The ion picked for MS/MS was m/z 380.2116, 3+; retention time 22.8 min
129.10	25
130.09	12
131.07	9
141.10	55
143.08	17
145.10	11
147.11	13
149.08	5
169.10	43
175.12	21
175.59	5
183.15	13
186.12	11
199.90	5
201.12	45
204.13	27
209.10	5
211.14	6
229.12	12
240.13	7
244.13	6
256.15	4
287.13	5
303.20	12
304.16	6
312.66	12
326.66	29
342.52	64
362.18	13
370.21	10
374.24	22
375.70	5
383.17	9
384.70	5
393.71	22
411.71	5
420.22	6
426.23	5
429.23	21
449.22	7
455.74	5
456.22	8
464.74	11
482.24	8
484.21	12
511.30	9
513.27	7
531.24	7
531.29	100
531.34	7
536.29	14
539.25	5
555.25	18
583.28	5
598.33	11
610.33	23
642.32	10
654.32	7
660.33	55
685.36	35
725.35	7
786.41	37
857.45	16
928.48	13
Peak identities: 342.52 is y(11)+++ | 786.41 is y(8)+ | 685.36 is y(7)+ | 204.13 is y(2)+ | 129.10 is y(1)-H2O+ | 393.71 is y(8)++ | 374.24 is y(4)+ | 429.23 is y(9)++ | 857.45 is y(9)+ | 183.15 is a(2)+ | 147.11 is y(1)+ | 928.48 is y(10)+ | 303.20 is y(3)+ | 130.09 is y(1)-NH3+ | 598.33 is y(6)+ | 186.12 is y(2)-H2O+ | 464.74 is y(10)++ | 383.17 is int(SSHA) | 511.30 is y(5)+ | 513.27 is y(11)++ | 240.13 is int(PAA) | 244.13 is int(AAT) | 420.22 is y(9)-H2O++ | 211.14 is b(2)+ | 384.70 is y(8)-H2O++ | 455.74 is y(10)-H2O++ | 256.15 is y(5)++
Best match: LPAATSSHAVGK (very strong)
Formula: C49H83N15O16
Mass error: -1.1 ppm
Intensity explained: 41%
Bonds covered: 11 of 11
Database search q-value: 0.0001
From protein: Reticulon-like protein (Mp_6g03260, A0AAF6BN29)
Protein positions: 24-35
Observed mass: 1137.613 Da
Residues whose order the peaks leave open: none

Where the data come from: The sample originates from Marchantia polymorpha. Cleavage enzyme: trypsin. Fragment spectra were generated by HCD and measured on Orbitrap Exploris 480.